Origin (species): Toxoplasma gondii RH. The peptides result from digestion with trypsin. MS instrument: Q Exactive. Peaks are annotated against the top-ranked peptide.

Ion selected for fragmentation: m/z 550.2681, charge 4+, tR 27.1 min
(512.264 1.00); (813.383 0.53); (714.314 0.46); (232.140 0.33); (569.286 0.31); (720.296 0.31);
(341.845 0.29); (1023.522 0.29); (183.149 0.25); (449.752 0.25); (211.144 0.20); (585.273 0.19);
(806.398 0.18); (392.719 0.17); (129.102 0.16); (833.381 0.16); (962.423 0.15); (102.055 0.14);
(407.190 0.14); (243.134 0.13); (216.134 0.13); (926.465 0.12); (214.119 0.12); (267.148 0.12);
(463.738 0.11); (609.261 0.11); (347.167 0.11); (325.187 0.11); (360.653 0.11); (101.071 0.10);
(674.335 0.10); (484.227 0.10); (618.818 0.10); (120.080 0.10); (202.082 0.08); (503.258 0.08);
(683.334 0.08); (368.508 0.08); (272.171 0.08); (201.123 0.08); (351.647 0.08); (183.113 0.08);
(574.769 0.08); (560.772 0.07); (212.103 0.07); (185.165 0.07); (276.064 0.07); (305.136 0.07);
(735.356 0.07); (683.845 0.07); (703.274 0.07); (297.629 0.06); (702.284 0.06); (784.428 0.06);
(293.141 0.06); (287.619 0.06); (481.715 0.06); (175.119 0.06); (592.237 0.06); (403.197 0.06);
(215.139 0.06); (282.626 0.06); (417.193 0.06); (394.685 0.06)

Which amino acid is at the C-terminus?
R, arginine.

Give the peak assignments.
175.119 = y1 +R, 232.140 = y2 +G, 347.167 = y3 +D, 484.227 = y4 +H, 585.273 = y5 +T, 293.141 = y5(2+), 714.314 = y6 +E, 813.383 = y7 +V, 407.190 = y7(2+), 926.465 = y8 +L, 463.738 = y8(2+), 1023.522 = y9 +P, 512.264 = y9(2+), 341.845 = y9(3+), 569.286 = y10(2+) +N, 618.818 = y11(2+) +V, 683.334 = y12(2+) +E, 216.134 = b2 +SK, 592.237 = b5 +DC[Carbamidomethyl]T, 720.296 = b6 +Q, 360.653 = b6(2+), 833.381 = b7 +I, 417.193 = b7(2+), 962.423 = b8 +E, 481.715 = b8(2+), 503.258 = y9-18(2+), 560.772 = y10-17(2+), 674.335 = y12-18(2+), 287.619 = b5-18(2+), 702.284 = b6-18, 703.274 = b6-17, 351.647 = b6-18(2+), 183.149 = int(PL-28), 211.144 = int(PL), 212.103 = int(NP), 214.119 = int(VN), 215.139 = int(IE-28), 243.134 = int(IE), 276.064 = int(DC[Carbamidomethyl]), 325.187 = int(NPL), 101.071 = Q immonium, 102.055 = E immonium

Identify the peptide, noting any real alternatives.
SKDC[Carbamidomethyl]TQIEVNPLVETHDGR (confidence 99%)

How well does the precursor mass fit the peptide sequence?
The theoretical m/z is 550.2681, which gives an error of 0.0 ppm.

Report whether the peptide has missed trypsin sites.
Missed cleavage count: 1; located after K2.

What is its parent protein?
Succinate--CoA ligase [ADP-forming] subunit beta, mitochondrial (BN1205_093800, A0A0F7V455), residues 278 to 296.

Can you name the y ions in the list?
y1, y2, y3, y4, y5, y6, y7, y8, y9, y10, y11 and y12.